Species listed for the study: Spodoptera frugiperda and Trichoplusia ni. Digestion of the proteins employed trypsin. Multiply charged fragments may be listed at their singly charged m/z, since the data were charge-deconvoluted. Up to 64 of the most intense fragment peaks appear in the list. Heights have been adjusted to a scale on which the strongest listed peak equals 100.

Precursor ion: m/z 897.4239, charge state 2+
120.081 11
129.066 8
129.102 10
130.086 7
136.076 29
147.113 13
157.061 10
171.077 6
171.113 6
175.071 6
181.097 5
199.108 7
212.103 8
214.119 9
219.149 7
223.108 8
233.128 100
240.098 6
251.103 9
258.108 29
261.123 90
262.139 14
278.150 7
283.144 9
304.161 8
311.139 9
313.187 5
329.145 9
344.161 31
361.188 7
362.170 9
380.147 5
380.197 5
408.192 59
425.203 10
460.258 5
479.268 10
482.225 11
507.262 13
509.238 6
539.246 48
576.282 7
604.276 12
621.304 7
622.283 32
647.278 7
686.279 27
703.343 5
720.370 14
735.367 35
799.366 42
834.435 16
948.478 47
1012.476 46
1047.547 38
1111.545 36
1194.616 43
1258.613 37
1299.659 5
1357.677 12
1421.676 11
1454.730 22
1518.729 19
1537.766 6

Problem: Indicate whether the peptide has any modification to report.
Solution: Yes. To report: oxidation on M11.

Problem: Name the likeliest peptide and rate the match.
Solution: SSTPYFVNVLM[+15.9949]GGYDK
Assignment confidence: 0.99

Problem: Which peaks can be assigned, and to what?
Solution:
120.081  immonium F
129.102  y1-H2O
130.086  y1-NH3
136.076  immonium Y
147.113  y1
157.061  b2-H2O
175.071  b2
258.108  b3-H2O
262.139  y2
313.187  internal VNV
344.161  internal TPY-H2O
361.188  internal FVN
362.170  internal TPY
408.192  internal PYF
425.203  y3
460.258  internal FVNV
482.225  y4
507.262  internal PYFV
509.238  internal TPYF
539.246  y5
621.304  internal PYFVN
622.283  y6-CH4SO
686.279  y6
720.370  internal PYFVNV
735.367  y7-CH4SO
799.366  y7
834.435  y8-CH4SO
948.478  y9-CH4SO
1012.476  y9
1047.547  y10-CH4SO
1111.545  y10
1194.616  y11-CH4SO
1258.613  y11
1357.677  y12-CH4SO
1421.676  y12
1454.730  y13-CH4SO
1518.729  y13

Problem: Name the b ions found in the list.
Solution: b2.